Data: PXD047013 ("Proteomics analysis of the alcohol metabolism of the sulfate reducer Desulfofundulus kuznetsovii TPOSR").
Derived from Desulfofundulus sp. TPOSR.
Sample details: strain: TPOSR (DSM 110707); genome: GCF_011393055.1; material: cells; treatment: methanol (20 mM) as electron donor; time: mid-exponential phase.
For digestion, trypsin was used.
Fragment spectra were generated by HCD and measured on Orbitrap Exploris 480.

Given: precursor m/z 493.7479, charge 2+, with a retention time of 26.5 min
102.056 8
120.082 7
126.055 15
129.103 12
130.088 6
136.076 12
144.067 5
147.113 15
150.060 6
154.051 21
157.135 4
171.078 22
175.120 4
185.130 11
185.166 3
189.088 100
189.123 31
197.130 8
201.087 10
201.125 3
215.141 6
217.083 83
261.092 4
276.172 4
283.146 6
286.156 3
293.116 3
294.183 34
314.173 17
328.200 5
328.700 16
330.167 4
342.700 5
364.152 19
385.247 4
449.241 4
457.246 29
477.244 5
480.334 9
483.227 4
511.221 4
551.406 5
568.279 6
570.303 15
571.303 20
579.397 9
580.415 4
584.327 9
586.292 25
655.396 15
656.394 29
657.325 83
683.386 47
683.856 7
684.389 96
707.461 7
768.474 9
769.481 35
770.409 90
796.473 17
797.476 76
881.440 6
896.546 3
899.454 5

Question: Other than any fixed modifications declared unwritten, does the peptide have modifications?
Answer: No modifications to list.

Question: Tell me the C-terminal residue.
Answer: Lysine, i.e. K.

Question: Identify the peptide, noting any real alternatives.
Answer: SEIAEYFK
Confidence: almost certain
Competing matches: none

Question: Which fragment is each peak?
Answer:
102.056 immonium E
120.082 immonium F
129.103 y1-H2O
130.088 y1-NH3
136.076 immonium Y
147.113 y1
157.135 internal IA-CO
185.130 internal IA
189.088 a2
201.087 internal AE
217.083 b2
276.172 y2-H2O
293.116 internal EY
294.183 y2
314.173 internal EIA
330.167 b3
364.152 internal AEY
457.246 y3
511.221 internal AEYF
568.279 y4-H2O
586.292 y4
657.325 y5
770.409 y6
881.440 y7-H2O
899.454 y7